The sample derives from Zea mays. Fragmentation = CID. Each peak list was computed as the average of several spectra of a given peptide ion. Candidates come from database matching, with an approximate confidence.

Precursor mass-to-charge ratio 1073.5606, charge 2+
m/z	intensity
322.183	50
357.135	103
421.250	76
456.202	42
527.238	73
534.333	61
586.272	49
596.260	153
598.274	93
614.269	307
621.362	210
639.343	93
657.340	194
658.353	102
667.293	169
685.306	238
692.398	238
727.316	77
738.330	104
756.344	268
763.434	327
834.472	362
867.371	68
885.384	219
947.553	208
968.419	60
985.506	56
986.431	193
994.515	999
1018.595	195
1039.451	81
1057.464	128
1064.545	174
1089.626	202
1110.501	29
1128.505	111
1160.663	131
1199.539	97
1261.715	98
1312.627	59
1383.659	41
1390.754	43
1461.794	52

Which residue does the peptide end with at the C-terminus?
It is arginine (R).

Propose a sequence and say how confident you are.
GTPGSDVAAETAAALAAASLVFR, firm

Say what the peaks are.
y21²⁺ = 994.515; y8 = 834.472; y7 = 763.434; b7 = 614.269; b9 = 756.344; y6 = 692.398; b8 = 685.306; b10 = 885.384; y5 = 621.362; y9 = 947.553; y11 = 1089.626; y10 = 1018.595; b11 = 986.431; prec-H2O²⁺ = 1064.545; b8-H2O = 667.293; b7-H2O = 596.260; y12 = 1160.663; b12 = 1057.464; b13 = 1128.505; b9-H2O = 738.330; internal PGSD = 357.135; y13 = 1261.715; b14 = 1199.539; b12-H2O = 1039.451; y3 = 421.250; internal PGSDVA = 527.238; b10-H2O = 867.371; y4 = 534.333; b11-H2O = 968.419; b15 = 1312.627; y21-H2O²⁺ = 985.506; y15 = 1461.794; y2 = 322.183; a7 = 586.272; y14 = 1390.754; internal PGSDV = 456.202; b16 = 1383.659; b13-H2O = 1110.501

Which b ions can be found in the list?
b7, b8, b9, b10, b11, b12, b13, b14, b15 and b16.

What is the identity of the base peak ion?
The annotation at m/z 994.515 is y21²⁺, which stands for the last 21 residues (PGSDVAAETAAALAAASLVFR), charge 2+.